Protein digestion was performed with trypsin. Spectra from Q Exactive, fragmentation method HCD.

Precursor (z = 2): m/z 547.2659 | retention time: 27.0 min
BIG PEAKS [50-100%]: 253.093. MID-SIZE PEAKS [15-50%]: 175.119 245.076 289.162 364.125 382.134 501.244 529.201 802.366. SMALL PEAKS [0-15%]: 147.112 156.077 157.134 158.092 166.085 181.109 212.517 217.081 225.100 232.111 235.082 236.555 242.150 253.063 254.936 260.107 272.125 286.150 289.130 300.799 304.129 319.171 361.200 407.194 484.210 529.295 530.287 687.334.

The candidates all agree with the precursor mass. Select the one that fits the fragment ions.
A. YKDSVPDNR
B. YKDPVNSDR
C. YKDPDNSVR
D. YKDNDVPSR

The answer is YKDSVPDNR, option A.

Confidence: firm, 98%
Peaks accounted for: 158.092 = y1-NH3, 175.119 = y1, 289.162 = y2, 407.194 = b3, 484.210 = y4-NH3, 501.244 = y4, 687.334 = y6, 802.366 = y7